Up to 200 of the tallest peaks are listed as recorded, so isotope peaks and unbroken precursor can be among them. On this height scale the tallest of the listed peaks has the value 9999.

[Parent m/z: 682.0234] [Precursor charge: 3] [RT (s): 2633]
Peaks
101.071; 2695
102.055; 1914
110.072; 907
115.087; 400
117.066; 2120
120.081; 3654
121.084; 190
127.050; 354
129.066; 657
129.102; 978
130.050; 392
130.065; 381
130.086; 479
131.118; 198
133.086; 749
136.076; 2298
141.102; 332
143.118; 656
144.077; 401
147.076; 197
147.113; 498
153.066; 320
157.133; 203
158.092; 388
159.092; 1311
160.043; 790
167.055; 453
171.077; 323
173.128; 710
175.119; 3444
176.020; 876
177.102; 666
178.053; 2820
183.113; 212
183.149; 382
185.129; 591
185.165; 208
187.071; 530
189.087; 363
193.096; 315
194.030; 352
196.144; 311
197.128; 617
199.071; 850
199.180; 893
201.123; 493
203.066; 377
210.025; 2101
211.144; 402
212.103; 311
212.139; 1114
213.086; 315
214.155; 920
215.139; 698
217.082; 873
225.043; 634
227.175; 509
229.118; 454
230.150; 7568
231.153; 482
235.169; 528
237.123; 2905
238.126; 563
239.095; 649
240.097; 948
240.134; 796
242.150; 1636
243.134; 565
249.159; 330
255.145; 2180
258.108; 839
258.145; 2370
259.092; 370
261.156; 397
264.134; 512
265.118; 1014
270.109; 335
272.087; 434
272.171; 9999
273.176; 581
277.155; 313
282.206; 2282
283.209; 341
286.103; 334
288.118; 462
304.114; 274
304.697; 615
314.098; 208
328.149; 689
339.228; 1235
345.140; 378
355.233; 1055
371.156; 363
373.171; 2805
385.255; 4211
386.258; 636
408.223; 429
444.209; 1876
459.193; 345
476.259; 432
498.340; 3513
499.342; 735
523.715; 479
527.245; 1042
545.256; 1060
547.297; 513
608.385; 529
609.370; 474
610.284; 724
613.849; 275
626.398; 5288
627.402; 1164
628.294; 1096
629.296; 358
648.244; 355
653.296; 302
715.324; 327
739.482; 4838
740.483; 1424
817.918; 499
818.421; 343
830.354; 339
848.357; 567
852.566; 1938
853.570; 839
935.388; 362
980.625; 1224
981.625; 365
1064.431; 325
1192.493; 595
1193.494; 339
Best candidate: (+57.02)-SLDATTSDSEQLLQILPR 70%
Measured neutral mass: 2043.048 Da
Assignments:
101.071,Imm-Q
102.055,Imm-E
117.066,a(1)
158.092,y(1)-NH3
171.077,TS-H2O internal
175.119,y(1)
183.149,LP-CO internal
187.071,DA internal
189.087,TS internal
199.071,SE-H2O internal
199.180,LL-CO internal
201.123,LD-CO internal
203.066,SD internal
211.144,LP internal
214.155,QL-CO internal
217.082,SE internal
227.175,LL internal
229.118,LD internal
230.150,a(2)
231.153,a(2) isotope
240.097,EQ-H2O internal
240.134,b(2)-H2O
242.150,QL internal
255.145,y(2)-NH3
258.108,EQ internal
258.145,b(2)
270.109,DAT-H2O internal
272.171,y(2)
273.176,y(2) isotope
286.103,TSD-H2O internal
288.118,DAT internal
304.114,TSD internal
345.140,SEQ internal
355.233,QLL internal
373.171,b(3)
385.255,y(3)
386.258,y(3) isotope
444.209,b(4)
498.340,y(4)
499.342,y(4) isotope
527.245,b(5)-H2O
545.256,b(5)
609.370,y(5)-NH3
626.398,y(5)
627.402,y(5) isotope
628.294,b(6)-H2O
629.296,b(6)-H2O isotope
715.324,b(7)-H2O
739.482,y(6)
740.483,y(6) isotope
830.354,b(8)-H2O
848.357,b(8)
852.566,y(7)
853.570,y(7) isotope
935.388,b(9)
980.625,y(8)
981.625,y(8) isotope
1064.431,b(10)
1192.493,b(11)
1193.494,b(11) isotope

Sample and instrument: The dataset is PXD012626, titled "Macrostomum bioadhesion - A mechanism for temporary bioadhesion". Species of origin: Macrostomum lignano. Experimental condition: strain: DV1; material: adhesive footprints. For digestion, trypsin was used. The peptide ions were fragmented by HCD; the mass spectrometer was Q Exactive.